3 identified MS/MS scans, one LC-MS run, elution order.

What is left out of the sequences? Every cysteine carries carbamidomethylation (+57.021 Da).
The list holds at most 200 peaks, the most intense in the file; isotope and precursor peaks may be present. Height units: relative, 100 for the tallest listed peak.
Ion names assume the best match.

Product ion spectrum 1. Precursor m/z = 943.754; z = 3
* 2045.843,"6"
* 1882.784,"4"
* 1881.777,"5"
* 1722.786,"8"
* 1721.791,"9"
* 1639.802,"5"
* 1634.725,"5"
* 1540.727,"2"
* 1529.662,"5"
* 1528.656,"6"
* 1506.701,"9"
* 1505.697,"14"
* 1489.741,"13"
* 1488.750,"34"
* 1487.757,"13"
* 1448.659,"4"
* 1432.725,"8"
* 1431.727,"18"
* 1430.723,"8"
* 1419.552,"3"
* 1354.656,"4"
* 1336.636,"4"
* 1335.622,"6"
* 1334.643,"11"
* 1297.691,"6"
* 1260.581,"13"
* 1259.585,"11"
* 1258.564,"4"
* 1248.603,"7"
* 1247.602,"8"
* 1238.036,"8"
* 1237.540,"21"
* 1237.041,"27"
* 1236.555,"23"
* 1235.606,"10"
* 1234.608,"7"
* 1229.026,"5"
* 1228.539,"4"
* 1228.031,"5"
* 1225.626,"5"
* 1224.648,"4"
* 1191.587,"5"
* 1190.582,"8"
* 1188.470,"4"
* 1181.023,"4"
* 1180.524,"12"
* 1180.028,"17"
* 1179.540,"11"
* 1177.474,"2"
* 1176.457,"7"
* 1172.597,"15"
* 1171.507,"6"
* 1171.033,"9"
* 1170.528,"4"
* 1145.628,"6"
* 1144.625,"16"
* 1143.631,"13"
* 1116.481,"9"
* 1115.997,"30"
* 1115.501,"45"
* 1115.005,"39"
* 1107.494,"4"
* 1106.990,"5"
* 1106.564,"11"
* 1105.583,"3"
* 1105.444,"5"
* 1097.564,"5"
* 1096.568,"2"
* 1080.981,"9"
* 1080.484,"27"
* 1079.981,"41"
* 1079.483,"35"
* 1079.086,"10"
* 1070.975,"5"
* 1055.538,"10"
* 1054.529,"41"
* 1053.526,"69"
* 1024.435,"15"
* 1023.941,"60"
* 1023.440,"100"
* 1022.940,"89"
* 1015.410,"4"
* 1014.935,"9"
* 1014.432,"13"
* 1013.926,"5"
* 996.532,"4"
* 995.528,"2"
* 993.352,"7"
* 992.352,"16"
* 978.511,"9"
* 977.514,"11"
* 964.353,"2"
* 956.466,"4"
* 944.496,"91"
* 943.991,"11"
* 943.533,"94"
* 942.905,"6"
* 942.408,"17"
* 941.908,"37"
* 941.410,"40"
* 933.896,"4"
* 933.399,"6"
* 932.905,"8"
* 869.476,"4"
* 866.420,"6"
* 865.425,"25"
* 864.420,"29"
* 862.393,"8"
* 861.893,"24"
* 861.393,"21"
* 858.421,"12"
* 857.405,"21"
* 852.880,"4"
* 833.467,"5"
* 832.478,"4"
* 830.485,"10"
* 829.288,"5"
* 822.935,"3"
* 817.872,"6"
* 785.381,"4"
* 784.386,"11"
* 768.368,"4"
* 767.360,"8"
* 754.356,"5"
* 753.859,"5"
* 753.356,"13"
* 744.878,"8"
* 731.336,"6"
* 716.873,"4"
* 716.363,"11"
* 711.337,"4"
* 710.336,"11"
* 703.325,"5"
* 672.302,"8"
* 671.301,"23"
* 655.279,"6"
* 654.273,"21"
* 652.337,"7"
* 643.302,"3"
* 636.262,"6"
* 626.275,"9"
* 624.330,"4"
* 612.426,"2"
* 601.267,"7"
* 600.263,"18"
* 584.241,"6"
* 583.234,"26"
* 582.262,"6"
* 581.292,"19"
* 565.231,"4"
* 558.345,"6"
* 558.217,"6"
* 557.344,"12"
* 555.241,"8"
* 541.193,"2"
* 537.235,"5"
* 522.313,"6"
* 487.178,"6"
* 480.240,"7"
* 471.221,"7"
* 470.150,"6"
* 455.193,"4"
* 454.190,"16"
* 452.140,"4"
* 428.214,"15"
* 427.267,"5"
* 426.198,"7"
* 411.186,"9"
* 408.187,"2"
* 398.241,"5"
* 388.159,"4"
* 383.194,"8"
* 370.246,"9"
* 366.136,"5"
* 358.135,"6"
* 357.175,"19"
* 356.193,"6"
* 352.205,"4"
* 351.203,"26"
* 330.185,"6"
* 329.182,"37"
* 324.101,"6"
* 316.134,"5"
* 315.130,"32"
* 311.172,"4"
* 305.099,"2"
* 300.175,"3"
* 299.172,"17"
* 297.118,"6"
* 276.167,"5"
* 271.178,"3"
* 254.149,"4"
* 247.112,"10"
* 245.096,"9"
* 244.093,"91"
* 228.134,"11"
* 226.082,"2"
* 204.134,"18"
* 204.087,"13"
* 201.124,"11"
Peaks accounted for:
  204.134 y2
  226.082 b3-H2O
  228.134 int. IN
  244.093 b3
  245.096 b3 isotope
  297.118 int. NEA-H2O
  315.130 int. NEA
  316.134 int. NEA isotope
  324.101 int. YC
  329.182 a4
  330.185 a4 isotope
  351.203 y3
  352.205 y3 isotope
  357.175 b4
  428.214 int. INEA
  454.190 b5-NH3
  455.193 b5-NH3 isotope
  471.221 b5
  581.292 y5
  583.234 b6-NH3
  584.241 b6-NH3 isotope
  600.263 b6
  601.267 b6 isotope
  643.302 a7
  654.273 b7-NH3
  655.279 b7-NH3 isotope
  671.301 b7
  672.302 b7 isotope
  710.336 y6
  711.337 y6 isotope
  753.356 y14++
  753.859 y14++ isotope
  754.356 y14++ 2nd isotope
  767.360 b8-NH3
  768.368 b8-NH3 isotope
  784.386 b8
  817.872 y15++
  852.880 y16-NH3++
  857.405 y7
  861.393 y16++
  861.893 y16++ isotope
  862.393 y23+++
  941.410 y17++
  941.908 y17++ isotope
  942.408 y17++ 2nd isotope
  942.905 y17++ 3rd isotope
  956.466 y8
  1013.926 y18-H2O++
  1014.432 y18-NH3++
  1014.935 y18-NH3++ isotope
  1022.940 y18++
  1023.440 y18++ isotope
  1023.941 y18++ 2nd isotope
  1024.435 y18++ 3rd isotope
  1053.526 y9
  1054.529 y9 isotope
  1055.538 y9 2nd isotope
  1070.975 y19-NH3++
  1079.483 y19++
  1079.981 y19++ isotope
  1080.484 y19++ 2nd isotope
  1080.981 y19++ 3rd isotope
  1115.005 y20++
  1115.501 y20++ isotope
  1115.997 y20++ 2nd isotope
  1170.528 y21-H2O++
  1171.033 y21-H2O++ isotope
  1190.582 y10
  1191.587 y10 isotope
  1228.031 y22-NH3++
  1228.539 y22-NH3++ isotope
  1236.555 y22++
  1247.602 y11
  1248.603 y11 isotope
  1334.643 y12
  1505.697 y14
  1506.701 y14 isotope
  1721.791 y16
  1722.786 y16 isotope
Best match: AGDINEAIYCSEGNSGHPVFETEFGK selected as M+1 [0.99]

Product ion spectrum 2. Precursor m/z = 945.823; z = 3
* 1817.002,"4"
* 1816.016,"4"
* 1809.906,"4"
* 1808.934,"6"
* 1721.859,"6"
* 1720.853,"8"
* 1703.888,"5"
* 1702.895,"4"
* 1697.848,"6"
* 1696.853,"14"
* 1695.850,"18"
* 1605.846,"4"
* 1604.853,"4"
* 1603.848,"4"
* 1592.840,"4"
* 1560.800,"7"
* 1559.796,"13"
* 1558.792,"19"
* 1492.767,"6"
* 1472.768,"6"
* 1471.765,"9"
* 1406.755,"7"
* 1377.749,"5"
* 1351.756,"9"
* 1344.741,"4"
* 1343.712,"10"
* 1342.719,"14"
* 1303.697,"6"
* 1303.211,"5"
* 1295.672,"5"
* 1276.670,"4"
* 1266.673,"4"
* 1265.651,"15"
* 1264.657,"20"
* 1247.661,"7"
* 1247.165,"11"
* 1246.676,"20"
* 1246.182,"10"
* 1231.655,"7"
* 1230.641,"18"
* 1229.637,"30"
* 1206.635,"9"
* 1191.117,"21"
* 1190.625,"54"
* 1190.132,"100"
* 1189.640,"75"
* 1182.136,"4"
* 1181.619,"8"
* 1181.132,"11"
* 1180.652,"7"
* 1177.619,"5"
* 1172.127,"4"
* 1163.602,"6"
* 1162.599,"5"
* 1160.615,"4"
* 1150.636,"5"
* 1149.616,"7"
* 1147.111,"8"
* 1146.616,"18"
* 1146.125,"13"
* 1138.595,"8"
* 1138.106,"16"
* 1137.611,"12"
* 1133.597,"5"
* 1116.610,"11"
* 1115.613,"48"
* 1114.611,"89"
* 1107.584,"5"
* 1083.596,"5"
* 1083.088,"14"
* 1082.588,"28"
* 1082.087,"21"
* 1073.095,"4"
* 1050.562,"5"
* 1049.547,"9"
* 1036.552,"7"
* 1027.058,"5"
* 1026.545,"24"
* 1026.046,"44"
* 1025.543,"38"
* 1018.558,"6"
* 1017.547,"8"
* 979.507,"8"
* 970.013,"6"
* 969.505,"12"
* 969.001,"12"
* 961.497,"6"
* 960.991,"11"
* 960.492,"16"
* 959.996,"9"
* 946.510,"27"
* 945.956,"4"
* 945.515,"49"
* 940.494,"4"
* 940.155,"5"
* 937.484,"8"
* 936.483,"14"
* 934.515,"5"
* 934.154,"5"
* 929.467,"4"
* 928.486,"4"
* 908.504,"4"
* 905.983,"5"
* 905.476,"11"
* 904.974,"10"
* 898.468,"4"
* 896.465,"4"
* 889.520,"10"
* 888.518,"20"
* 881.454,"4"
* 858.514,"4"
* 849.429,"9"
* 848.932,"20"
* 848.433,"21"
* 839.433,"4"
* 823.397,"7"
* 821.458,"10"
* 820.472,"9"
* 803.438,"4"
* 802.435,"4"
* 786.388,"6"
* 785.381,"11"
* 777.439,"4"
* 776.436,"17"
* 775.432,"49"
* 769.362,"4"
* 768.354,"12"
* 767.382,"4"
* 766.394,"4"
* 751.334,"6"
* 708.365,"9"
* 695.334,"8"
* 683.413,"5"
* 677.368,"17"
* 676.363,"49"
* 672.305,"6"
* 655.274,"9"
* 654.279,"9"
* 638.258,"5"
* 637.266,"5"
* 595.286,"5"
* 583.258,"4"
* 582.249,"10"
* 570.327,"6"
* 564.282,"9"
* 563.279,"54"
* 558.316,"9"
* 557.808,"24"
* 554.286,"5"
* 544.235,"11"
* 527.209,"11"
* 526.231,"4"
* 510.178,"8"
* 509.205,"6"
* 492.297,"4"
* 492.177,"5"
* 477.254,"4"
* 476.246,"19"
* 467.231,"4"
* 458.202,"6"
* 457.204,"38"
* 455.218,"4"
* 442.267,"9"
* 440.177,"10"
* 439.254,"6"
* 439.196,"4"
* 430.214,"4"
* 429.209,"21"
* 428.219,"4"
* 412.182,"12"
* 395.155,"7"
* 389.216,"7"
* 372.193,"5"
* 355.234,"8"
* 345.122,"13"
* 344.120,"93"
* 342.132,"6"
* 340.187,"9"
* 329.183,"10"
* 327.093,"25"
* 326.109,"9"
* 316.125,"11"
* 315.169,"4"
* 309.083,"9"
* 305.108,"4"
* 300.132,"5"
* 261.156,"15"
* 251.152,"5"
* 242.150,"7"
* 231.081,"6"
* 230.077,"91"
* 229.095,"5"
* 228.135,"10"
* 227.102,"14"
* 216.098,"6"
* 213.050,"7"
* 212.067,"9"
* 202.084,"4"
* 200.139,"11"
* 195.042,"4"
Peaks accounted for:
  200.139 int. NL-CO
  202.084 a2
  212.067 b2-H2O
  213.050 b2-NH3
  216.098 int. SQ
  227.102 int. PE
  228.135 int. NL
  229.095 int. NN
  230.077 b2
  231.081 b2 isotope
  242.150 int. QI
  251.152 int. IH
  261.156 y3
  316.125 a3
  326.109 b3-H2O
  327.093 b3-NH3
  329.183 int. LSQ
  340.187 int. PEI
  342.132 int. DPE
  344.120 b3
  345.122 b3 isotope
  355.234 int. QIL
  372.193 y4-NH3
  389.216 y4
  429.209 a4
  430.214 a4 isotope
  439.196 b4-H2O
  439.254 int. PEIV
  440.177 b4-NH3
  442.267 int. LSQI
  455.218 int. EIDP
  457.204 b4
  476.246 y5
  477.254 y5 isotope
  492.297 int. LQIH
  526.231 b5-H2O
  527.209 b5-NH3
  544.235 b5
  557.808 y11++
  563.279 y6
  564.282 y6 isotope
  654.279 b6-H2O
  655.274 b6-NH3
  676.363 y7
  677.368 y7 isotope
  768.354 b7-NH3
  769.362 b7-NH3 isotope
  775.432 y8
  776.436 y8 isotope
  777.439 y8 2nd isotope
  785.381 b7
  786.388 b7 isotope
  839.433 y16-H2O++
  848.433 y16++
  848.932 y16++ isotope
  849.429 y16++ 2nd isotope
  888.518 y9
  889.520 y9 isotope
  896.465 y17-NH3++
  898.468 b8
  904.974 y17++
  905.476 y17++ isotope
  905.983 y17++ 2nd isotope
  959.996 y18-H2O++
  960.492 y18-NH3++
  960.991 y18-NH3++ isotope
  961.497 y18-NH3++ 2nd isotope
  969.001 y18++
  969.505 y18++ isotope
  970.013 y18++ 2nd isotope
  1017.547 y10
  1018.558 y10 isotope
  1025.543 y19++
  1026.046 y19++ isotope
  1026.545 y19++ 2nd isotope
  1082.087 y20++
  1082.588 y20++ isotope
  1083.088 y20++ 2nd isotope
  1083.596 y20++ 3rd isotope
  1114.611 y11
  1115.613 y11 isotope
  1116.610 y11 2nd isotope
  1137.611 y21-NH3++
  1138.106 y21-NH3++ isotope
  1146.125 y21++
  1181.132 y22-NH3++
  1189.640 y22++
  1190.132 y22++ isotope
  1190.625 y22++ 2nd isotope
  1191.117 y22++ 3rd isotope
  1229.637 y12
  1230.641 y12 isotope
  1231.655 y12 2nd isotope
  1246.182 y23++
  1246.676 y23++ isotope
  1276.670 b11
  1342.719 y13
  1343.712 y13 isotope
  1471.765 y14
  1472.768 y14 isotope
  1558.792 y15
  1559.796 y15 isotope
  1560.800 y15 2nd isotope
  1695.850 y16
  1696.853 y16 isotope
  1697.848 y16 2nd isotope
  1720.853 b15
  1721.859 b15 isotope
  1808.934 y17
Best match: DNNLSQILQIHSEIDPEIVISSQGGK selected as M+1 [0.99]

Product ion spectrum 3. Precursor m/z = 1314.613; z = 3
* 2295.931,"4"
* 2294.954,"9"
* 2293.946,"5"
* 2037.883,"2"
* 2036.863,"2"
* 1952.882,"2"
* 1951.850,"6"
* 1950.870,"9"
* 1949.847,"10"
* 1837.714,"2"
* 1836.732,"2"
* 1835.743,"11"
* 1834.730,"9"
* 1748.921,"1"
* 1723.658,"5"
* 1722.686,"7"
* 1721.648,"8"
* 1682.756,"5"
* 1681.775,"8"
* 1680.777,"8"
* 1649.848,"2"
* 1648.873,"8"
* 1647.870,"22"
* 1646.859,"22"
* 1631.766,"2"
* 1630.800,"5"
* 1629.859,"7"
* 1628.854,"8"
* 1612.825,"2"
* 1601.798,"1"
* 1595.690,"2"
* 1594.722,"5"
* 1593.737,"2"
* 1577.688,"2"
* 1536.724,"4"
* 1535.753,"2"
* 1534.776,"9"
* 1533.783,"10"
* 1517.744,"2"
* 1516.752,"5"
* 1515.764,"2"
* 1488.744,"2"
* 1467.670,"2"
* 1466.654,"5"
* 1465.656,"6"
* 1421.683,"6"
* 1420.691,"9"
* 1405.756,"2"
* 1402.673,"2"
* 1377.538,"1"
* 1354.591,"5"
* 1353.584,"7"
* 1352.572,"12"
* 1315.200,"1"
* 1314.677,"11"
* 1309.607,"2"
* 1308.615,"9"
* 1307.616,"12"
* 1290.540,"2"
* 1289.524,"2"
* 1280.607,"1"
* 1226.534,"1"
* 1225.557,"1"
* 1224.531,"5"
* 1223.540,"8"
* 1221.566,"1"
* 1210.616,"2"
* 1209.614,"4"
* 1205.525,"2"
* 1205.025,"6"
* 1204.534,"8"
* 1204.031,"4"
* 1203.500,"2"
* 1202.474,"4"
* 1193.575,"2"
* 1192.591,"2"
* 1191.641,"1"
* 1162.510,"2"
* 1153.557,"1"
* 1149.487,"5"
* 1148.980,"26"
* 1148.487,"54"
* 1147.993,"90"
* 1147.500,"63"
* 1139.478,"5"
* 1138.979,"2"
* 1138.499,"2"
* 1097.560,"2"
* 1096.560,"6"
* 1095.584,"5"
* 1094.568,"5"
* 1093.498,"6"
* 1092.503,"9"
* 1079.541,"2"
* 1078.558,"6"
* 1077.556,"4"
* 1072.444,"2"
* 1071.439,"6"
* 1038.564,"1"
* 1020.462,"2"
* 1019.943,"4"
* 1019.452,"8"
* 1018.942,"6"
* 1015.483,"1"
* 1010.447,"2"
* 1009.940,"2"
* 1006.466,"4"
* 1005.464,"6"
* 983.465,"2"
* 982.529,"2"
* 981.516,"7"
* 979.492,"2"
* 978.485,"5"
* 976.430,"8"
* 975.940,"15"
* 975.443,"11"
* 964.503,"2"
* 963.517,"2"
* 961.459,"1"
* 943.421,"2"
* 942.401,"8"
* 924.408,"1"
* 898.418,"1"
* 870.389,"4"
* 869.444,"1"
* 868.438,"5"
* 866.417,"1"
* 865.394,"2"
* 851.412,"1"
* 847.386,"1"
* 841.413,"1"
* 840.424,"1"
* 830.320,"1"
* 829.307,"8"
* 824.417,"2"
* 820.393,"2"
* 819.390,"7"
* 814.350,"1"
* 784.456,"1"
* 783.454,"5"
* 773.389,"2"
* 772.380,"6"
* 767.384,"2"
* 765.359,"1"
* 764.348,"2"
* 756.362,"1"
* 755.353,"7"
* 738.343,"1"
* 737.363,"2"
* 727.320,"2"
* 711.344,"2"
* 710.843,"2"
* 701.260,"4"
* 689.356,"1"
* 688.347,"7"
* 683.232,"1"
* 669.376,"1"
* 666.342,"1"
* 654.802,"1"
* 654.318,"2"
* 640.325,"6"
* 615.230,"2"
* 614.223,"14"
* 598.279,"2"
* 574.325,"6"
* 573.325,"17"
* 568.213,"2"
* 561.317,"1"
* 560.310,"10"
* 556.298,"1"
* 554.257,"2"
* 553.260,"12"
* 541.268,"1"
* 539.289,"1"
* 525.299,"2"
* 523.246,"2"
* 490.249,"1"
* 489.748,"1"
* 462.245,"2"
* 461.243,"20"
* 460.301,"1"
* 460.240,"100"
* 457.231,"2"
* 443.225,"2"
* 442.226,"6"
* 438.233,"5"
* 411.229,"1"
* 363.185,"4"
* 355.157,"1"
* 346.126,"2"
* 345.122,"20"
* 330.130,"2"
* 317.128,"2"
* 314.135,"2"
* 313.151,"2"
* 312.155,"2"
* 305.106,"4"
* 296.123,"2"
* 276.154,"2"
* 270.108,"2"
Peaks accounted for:
  270.108 int. PGD
  276.154 y2
  296.123 int. PSE-H2O
  312.155 int. PVD
  313.151 int. PNT
  314.135 int. PSE
  330.130 int. VDD
  345.122 int. PCS
  346.126 int. PCS isotope
  363.185 y3
  438.233 b5
  442.226 y4-H2O
  443.225 y4-H2O isotope
  457.231 int. DDLL
  460.240 y4
  461.243 y4 isotope
  462.245 y4 2nd isotope
  523.246 int. PVDPN
  525.299 int. PNTIV
  553.260 b6
  556.298 y5-NH3
  573.325 y5
  574.325 y5 isotope
  614.223 int. PCSPGD
  615.230 int. PCSPGD isotope
  640.325 int. PNTIVD
  688.347 y6
  689.356 y6 isotope
  764.348 b8
  819.390 y7
  820.393 y7 isotope
  847.386 b9-H2O
  865.394 b9
  961.459 b10-NH3
  975.443 y18++
  975.940 y18++ isotope
  978.485 b10
  979.492 b10 isotope
  1005.464 y8
  1006.466 y8 isotope
  1009.940 y19-H2O++
  1010.447 y19-H2O++ isotope
  1018.942 y19++
  1019.452 y19++ isotope
  1077.556 b11
  1078.558 b11 isotope
  1092.503 y9
  1093.498 y9 isotope
  1138.499 y21-H2O++
  1138.979 y21-NH3++
  1139.478 y21-NH3++ isotope
  1147.500 y21++
  1147.993 y21++ isotope
  1148.487 y21++ 2nd isotope
  1148.980 y21++ 3rd isotope
  1192.591 b12
  1204.031 y22++
  1204.534 y22++ isotope
  1205.025 y22++ 2nd isotope
  1205.525 y22++ 3rd isotope
  1223.540 y10
  1307.616 b13
  1308.615 b13 isotope
  1352.572 y11
  1353.584 y11 isotope
  1354.591 y11 2nd isotope
  1402.673 b14-H2O
  1420.691 b14
  1421.683 b14 isotope
  1465.656 y12
  1466.654 y12 isotope
  1467.670 y12 2nd isotope
  1515.764 b15-H2O
  1516.752 b15-NH3
  1517.744 b15-NH3 isotope
  1533.783 b15
  1534.776 b15 isotope
  1536.724 y13
  1593.737 y14
  1628.854 b16-H2O
  1629.859 b16-H2O isotope
  1646.859 b16
  1647.870 b16 isotope
  1648.873 b16 2nd isotope
  1680.777 y15
  1681.775 y15 isotope
  1949.847 y18
  2036.863 y19
  2037.883 y19 isotope
  2293.946 y21
  2294.954 y21 isotope
Best match: GPSPVDPNTIVDDLLIPCSPGDSGAIEMSWMDIPSEK selected as M+2 [0.99]

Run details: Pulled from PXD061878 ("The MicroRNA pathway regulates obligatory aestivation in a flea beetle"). Species sampled: Psylliodes chrysocephalus. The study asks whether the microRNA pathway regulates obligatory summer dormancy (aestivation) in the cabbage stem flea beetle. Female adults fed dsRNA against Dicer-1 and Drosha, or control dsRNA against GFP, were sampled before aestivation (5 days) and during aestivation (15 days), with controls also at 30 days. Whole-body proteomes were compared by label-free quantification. Conditions of this sample: material: whole body, adult females (pool of 4). Digestion protease: trypsin. Fragmentation was carried out by HCD, with Q Exactive as the instrument.